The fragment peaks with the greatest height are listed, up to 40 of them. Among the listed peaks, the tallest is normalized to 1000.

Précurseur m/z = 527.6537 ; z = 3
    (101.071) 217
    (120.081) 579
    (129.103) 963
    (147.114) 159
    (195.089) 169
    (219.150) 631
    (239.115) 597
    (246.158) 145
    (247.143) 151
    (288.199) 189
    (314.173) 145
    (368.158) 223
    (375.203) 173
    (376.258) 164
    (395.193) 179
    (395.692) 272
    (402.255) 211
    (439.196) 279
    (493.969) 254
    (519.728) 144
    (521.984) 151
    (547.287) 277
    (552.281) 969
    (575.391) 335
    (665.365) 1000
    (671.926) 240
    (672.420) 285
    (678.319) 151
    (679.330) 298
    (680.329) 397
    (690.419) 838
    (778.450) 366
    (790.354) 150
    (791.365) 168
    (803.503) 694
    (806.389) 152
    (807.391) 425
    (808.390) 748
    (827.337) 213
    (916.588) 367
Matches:
  THEALILLDAKKTK, 99%
Cleavages seen: 11 of 13 | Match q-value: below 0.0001 | From protein: Heat resistance protein YfdX1 (C3Y92_06055, A0A4P6HIE6) | Neutral mass: 1579.939 Da | Order not shown by the fragments: A10-K11, K12-T13
Fragment ions: 147.114 y1; 376.258 y3; 575.391 y5; 288.199 y5^2; 690.419 y6; 803.503 y7; 402.255 y7^2; 916.588 y8; 671.926 y12^2; 493.969 y13^3; 239.115 b2; 368.158 b3; 439.196 b4; 552.281 b5; 665.365 b6; 778.450 b7; 129.103 y1-H2O; 314.173 int(EAL)

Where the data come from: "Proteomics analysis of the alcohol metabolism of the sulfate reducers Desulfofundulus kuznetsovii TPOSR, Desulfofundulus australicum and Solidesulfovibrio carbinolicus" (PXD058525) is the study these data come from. Conditions of this sample: material: cells; genotype: wild type; treatment: electron donor: methanol; dose: 20 mM; medium: sulfate basal medium with cobalt and vitamin B12; time: mid-exponential phase. For digestion, trypsin was used. Fragment spectra were generated by HCD and measured on Orbitrap Exploris 480.